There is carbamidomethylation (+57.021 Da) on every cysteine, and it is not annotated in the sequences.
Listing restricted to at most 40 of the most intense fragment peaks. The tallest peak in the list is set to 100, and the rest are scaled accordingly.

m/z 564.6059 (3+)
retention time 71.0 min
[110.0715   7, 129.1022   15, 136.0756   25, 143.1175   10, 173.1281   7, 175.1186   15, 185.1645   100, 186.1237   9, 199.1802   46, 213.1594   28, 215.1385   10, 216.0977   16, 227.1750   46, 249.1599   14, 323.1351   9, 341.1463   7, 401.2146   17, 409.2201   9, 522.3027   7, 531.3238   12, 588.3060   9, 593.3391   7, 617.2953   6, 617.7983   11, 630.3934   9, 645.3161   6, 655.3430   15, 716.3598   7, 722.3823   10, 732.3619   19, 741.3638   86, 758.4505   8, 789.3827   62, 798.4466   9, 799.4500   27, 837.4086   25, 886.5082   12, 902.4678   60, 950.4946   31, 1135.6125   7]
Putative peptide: EGATVFAYHVTDPER
Probability: 90%
Modifications: none | Elemental formula: C75H110N20O25 | Calculated mass: 1690.7951 Da | Explained intensity: 11% | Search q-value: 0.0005 | Observed mass: 1690.796 Da | Order taken from the database: E1-V5, F6-H9, T11-D12, P13-E14
What each peak is: 136.0756 is imm Y | 401.2146 is y3 | 175.1186 is y1 | 617.7983 is y10^2 | 716.3598 is y6 | 110.0715 is imm H | 341.1463 is b4-H2O | 617.2953 is y5
Probable co-eluting peptide: LVGDSSGKLDEALYAR/3 at m/z 565.30, with 213.1594 is b2 | 409.2201 is y3 | 522.3027 is y4 | 593.3391 is y5 | 722.3823 is y6 | 837.4086 is y7 | 950.4946 is y8 | 1135.6125 is y10

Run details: Protease used: trypsin. How were the spectra acquired? On Orbitrap Exploris 480, using HCD.